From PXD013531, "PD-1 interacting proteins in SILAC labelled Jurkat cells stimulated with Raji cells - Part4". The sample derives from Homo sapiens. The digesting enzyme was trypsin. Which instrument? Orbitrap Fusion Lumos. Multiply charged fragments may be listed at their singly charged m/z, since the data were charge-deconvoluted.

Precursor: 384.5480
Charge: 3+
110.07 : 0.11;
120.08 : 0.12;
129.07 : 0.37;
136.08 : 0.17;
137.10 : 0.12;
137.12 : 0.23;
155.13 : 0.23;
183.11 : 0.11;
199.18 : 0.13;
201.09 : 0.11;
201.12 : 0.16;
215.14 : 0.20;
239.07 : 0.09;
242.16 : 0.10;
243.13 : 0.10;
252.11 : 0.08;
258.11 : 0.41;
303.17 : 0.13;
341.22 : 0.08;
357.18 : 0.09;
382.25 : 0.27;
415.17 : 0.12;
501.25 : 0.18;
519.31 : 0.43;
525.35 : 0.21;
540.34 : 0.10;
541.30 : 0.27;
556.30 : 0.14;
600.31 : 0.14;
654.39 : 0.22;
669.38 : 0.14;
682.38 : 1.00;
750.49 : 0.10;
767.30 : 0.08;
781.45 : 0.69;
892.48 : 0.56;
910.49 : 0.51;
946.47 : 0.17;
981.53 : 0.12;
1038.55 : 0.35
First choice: IGAEVYHNLK(+8)
Estimated confidence: 0.99
Not ruled out: -
Explained intensity: 66%
Cleavages seen: 8 of 9
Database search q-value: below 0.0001
Protein: Alpha-enolase (ENO1, P06733)
Taxon: Homo sapiens
Residues whose order the peaks leave open: N8-L9
Peak identities: imm(H) at 110.07, internal GA at 129.07, imm(Y) at 136.08, y1-H2O at 137.12, y1 at 155.13, internal AE at 201.09, internal HN at 252.11, internal GAE at 258.11, internal GAEV at 357.18, y3 at 382.25, internal YHN at 415.17, y4 at 519.31, y5 at 682.38, y6 at 781.45, y7-H2O at 892.48, y7 at 910.49, y8 at 981.53, y9 at 1038.55